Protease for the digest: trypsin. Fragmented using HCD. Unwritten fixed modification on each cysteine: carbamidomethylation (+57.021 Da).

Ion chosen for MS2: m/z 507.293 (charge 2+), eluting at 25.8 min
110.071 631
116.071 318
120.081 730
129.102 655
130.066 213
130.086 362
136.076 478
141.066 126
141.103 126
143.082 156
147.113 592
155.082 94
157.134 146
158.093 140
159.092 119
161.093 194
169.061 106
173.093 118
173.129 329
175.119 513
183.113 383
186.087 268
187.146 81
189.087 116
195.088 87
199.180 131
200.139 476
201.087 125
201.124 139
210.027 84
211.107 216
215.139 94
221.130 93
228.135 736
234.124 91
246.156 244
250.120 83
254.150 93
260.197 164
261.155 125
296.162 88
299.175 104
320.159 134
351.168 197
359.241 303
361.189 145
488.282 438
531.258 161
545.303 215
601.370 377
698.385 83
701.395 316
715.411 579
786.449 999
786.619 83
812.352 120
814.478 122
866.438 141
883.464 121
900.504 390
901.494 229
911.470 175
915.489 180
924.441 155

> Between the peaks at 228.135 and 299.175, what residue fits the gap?
The two peaks differ by 71.040; this matches alanine (A), residue mass 71.037.

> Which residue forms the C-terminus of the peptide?
R, that is, arginine.

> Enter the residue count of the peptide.
The peptide has 9 residues.

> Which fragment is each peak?
158.09 -> y1-NH3; 175.12 -> y1; 200.14 -> a2; 211.11 -> b2-NH3; 228.14 -> b2; 299.18 -> b3; 359.24 -> y3; 488.28 -> y4; 601.37 -> y5; 698.39 -> y6-NH3; 715.41 -> y6; 786.45 -> y7; 883.46 -> y8-NH3

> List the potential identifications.
LNANLEALR (prob. 99%)

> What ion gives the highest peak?
The peak at m/z 786.449 is assigned to y7, which represents the last 7 residues (ANLEALR), charge 1+.

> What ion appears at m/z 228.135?
Ion: b2. m/z: 228.135. Corresponds to the first 2 residues (LN), charge 1+.

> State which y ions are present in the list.
y1, y3, y4, y5, y6 and y7.